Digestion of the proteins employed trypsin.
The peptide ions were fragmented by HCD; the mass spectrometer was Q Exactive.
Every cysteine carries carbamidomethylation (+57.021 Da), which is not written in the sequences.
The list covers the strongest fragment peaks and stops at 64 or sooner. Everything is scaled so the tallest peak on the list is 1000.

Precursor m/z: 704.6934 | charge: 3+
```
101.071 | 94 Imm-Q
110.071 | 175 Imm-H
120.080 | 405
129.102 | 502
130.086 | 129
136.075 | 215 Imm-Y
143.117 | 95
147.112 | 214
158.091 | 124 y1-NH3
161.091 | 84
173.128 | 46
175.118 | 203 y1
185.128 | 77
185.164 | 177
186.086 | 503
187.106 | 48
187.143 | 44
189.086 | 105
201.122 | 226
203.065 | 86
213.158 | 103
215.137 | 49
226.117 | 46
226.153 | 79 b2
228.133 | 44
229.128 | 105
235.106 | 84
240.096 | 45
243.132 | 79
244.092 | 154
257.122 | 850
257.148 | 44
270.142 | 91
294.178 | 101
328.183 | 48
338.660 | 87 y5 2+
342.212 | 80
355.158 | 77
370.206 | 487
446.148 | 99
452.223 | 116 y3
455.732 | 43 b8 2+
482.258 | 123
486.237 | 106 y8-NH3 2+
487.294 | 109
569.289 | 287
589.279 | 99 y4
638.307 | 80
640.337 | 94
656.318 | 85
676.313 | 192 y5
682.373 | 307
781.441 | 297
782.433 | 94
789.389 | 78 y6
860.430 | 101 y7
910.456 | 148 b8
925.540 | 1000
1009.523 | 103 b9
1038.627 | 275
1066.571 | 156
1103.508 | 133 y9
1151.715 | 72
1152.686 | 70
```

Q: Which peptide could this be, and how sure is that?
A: KPQEIQDAVDQALSHYNR, 0.90
Likely also present: TSVDLSAVSDAGDIVLSSTFK (3+, m/z 704.70): 147.112 [y1]; 189.086 [b2]; 294.178 [y2]; 482.258 [y4]; 569.289 [y5]; 682.373 [y6]; 781.441 [y7]; 1066.571 [y10]